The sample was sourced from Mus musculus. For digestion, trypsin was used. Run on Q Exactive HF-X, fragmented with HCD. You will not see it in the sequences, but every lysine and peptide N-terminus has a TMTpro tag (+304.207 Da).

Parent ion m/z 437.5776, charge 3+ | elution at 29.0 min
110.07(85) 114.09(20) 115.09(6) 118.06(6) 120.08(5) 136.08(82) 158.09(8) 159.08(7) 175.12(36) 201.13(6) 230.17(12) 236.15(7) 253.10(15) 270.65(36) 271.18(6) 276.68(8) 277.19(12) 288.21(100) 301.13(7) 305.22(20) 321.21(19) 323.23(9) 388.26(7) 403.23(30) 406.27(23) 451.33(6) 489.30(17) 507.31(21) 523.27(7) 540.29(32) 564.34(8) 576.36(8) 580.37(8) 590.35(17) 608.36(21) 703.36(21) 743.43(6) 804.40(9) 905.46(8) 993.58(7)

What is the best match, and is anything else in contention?
TTTYHDLR
Assignment confidence: 0.99

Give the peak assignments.
110.07 = imm. H, 136.08 = imm. Y, 158.09 = y1-NH3, 175.12 = y1, 253.10 = HD internal, 270.65 = y4^2, 271.18 = y2-NH3, 288.21 = y2, 301.13 = YH internal, 305.22 = tag ion, 403.23 = y3, 406.27 = b1, 489.30 = b2-H2O, 507.31 = b2, 523.27 = y4-NH3, 540.29 = y4, 580.37 = a3, 590.35 = b3-H2O, 608.36 = b3, 703.36 = y5, 804.40 = y6, 905.46 = y7

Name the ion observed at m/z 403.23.
At m/z 403.23: y3, corresponding to the last 3 residues (DLR), charge 1+.